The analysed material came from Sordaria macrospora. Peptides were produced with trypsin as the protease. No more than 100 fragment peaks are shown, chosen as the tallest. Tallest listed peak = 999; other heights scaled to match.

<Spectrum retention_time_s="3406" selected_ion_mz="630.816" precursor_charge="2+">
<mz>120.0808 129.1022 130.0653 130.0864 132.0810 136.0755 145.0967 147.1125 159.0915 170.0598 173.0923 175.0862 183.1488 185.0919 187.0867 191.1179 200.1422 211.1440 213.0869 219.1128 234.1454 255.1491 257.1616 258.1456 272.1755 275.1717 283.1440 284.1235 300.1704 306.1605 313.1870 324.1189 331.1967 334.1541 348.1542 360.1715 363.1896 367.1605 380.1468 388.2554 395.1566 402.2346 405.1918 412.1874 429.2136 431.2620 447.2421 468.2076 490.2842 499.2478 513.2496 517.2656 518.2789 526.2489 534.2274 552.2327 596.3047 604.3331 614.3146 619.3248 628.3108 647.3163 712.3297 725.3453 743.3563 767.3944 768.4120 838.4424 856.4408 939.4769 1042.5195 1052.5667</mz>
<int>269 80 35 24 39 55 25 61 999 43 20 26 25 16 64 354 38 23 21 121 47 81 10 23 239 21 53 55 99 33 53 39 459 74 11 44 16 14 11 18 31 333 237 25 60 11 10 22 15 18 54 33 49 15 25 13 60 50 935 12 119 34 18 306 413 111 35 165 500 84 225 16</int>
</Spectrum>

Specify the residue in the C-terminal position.
Residue: lysine (K).

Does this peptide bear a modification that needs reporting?
No.

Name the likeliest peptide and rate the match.
AFWLEPDAPSK
ID confidence: near certain

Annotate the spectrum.
120.0808 [Imm-F] | 129.1022 [y1-H2O] | 130.0864 [y1-NH3] | 147.1125 [y1] | 159.0915 [Imm-W] | 185.0919 [PS internal] | 191.1179 [a2] | 213.0869 [PD internal] | 219.1128 [b2] | 234.1454 [y2] | 272.1755 [WL-CO internal] | 284.1235 [PDA internal] | 300.1704 [WL internal] | 306.1605 [FW-CO internal] | 313.1870 [y3-H2O] | 331.1967 [y3] | 334.1541 [FW internal] | 402.2346 [y4] | 405.1918 [b3] | 429.2136 [WLE internal] | 447.2421 [FWL internal] | 468.2076 [PDAPS internal] | 490.2842 [a4] | 499.2478 [y5-H2O] | 513.2496 [y9-NH3²⁺] | 517.2656 [y5] | 518.2789 [b4] | 596.3047 [y6-H2O] | 614.3146 [y6] | 619.3248 [a5] | 647.3163 [b5] | 725.3453 [y7-H2O] | 743.3563 [y7] | 856.4408 [y8] | 1042.5195 [y9]
Apparently also in the isolation window: AKAEPMPLITAYSEIQK (3+), giving 275.1717 [y2] | 388.2554 [y3] | 604.3331 [y5] | 628.3108 [b6] | 767.3944 [y6] | 939.4769 [y8] | 1052.5667 [y9]